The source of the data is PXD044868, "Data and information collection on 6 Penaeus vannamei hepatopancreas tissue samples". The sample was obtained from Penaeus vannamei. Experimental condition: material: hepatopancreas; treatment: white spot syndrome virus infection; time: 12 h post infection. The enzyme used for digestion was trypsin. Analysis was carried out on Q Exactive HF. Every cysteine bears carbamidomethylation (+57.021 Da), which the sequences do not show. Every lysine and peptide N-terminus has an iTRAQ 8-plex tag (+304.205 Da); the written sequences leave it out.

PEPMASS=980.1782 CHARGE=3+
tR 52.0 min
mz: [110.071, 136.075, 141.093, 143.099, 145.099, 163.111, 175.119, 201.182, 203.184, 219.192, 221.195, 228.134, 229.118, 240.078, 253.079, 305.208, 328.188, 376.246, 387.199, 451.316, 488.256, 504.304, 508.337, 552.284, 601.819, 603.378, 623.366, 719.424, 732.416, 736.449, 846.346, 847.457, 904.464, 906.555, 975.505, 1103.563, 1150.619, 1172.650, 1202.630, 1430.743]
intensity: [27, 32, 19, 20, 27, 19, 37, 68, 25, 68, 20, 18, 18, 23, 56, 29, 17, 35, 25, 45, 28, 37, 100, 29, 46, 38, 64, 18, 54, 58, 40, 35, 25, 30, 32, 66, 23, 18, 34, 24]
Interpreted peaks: [(451.316, "y1 +K"), (508.337, "y2 +G"), (623.366, "y3 +D"), (736.449, "y4 +L"), (906.555, "y6 +GL"), (1150.619, "y8 +DE"), (376.246, "b1 +A"), (504.304, "b2 +Q"), (603.378, "b3 +V"), (732.416, "b4 +E"), (847.457, "b5 +N(+0.98)"), (904.464, "b6 +G"), (975.505, "b7 +A"), (1103.563, "b8 +Q"), (1202.630, "b9 +V"), (1430.743, "b11 +LD"), (719.424, "y4-NH3"), (228.134, "QV internal"), (229.118, "VE internal"), (328.188, "VLD internal")]
First choice: AQVEN(+0.98)GAQVLDINMDEGLLDGK (99%)
Calculated mass: 2937.5215 Da; Matched intensity: 54%; Backbone bonds with an ion: 16 of 21; From protein: Methionine synthase (C7M84_010325, A0A3R7M422); Species: Penaeus vannamei; Observed mass: 2937.513 Da